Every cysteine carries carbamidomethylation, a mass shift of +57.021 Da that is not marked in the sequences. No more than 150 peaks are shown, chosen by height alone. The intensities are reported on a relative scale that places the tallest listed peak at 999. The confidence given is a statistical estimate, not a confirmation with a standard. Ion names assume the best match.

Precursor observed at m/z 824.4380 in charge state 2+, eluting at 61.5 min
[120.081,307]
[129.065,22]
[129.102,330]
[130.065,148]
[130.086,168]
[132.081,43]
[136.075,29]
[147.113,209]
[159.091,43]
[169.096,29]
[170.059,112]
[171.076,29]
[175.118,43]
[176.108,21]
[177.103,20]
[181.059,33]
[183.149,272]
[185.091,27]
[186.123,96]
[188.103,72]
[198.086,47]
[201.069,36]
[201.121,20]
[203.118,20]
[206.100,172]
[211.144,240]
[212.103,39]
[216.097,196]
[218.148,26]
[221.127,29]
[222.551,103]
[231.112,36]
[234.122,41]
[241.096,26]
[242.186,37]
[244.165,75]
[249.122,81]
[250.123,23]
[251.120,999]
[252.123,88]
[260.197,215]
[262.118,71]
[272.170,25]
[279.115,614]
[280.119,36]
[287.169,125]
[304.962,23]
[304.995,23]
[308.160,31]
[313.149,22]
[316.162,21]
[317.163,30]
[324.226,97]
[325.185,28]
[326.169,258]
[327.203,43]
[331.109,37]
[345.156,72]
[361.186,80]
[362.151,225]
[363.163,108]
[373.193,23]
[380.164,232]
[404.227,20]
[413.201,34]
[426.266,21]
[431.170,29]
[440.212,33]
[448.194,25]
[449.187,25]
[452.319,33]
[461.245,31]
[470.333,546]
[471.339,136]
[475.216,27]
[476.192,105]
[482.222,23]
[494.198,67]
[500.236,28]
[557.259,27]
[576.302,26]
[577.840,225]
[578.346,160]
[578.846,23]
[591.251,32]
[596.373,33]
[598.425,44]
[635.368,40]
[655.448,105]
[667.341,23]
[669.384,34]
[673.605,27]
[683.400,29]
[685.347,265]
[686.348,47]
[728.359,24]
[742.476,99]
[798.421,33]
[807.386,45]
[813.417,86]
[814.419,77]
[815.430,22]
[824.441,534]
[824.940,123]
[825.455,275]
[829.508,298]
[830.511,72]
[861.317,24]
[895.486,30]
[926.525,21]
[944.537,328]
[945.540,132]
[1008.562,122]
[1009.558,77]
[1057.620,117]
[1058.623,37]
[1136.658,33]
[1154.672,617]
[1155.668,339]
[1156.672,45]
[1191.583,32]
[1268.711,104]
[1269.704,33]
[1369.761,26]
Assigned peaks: y(1) +K at 147.113; y(2) +L at 260.197; y(4) +PL at 470.333; y(5) +K at 598.425; y(6) +G at 655.448; y(7) +S at 742.476; y(8) +S at 829.508; y(9) +D at 944.537; y(10) +L at 1057.620; y(11) +P at 1154.672; y(11)^2+ at 577.840; y(12) +N at 1268.711; y(13) +T at 1369.761; b(2) +MF at 279.115; b(3) +T at 380.164; b(4) +N at 494.198; b(5) +P at 591.251; y(1)-18 at 129.102; y(1)-17 at 130.086; y(2)-18 at 242.186; y(4)-18 at 452.319; y(9)-18 at 926.525; y(11)-18 at 1136.658; b(3)-18 at 362.151; b(4)-18 at 476.192; a(2) at 251.120; precursor^2+ at 824.441; PL-28 internal at 183.149; GK internal at 186.123; TN-28 internal at 188.103; TN-18 internal at 198.086; PL internal at 211.144; NP internal at 212.103; TN internal at 216.097; FT-28 internal at 221.127; FT-18 internal at 231.112; FT internal at 249.122; TNP internal at 313.149; PLL internal at 324.226; NPL internal at 325.185; PLD internal at 326.169; FTN-18 internal at 345.156; FTN internal at 363.163; PLDS internal at 413.201; NPLD internal at 440.212; PLDSS internal at 500.236; Imm-F at 120.081; FT internal isotope at 250.123; a(2) isotope at 252.123; b(2) isotope at 280.119; y(4) isotope at 471.339; y(11)^2+ isotope at 578.346; y(11)^2+ 2nd isotope at 578.846; precursor^2+ isotope at 824.940; y(8) isotope at 830.511; y(9) isotope at 945.540; y(10) isotope at 1058.623; y(11) isotope at 1155.668; y(11) 2nd isotope at 1156.672; y(12) isotope at 1269.704
Top hit: MFTNPLDSSGKPLLK (0.99)
PTMs: none; Molecular formula: C74H122N18O22S; Precursor mass error: -5.3 ppm; Matched intensity: 75%; Bond coverage: 12 of 14

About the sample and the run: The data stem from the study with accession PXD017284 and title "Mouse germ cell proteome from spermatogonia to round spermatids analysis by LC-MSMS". Organism: Mus musculus. Sample conditions: material: male germ cells; fraction: fraction 5. The protease used was trypsin. Spectra were acquired by HCD fragmentation; the instrument was Q Exactive HF.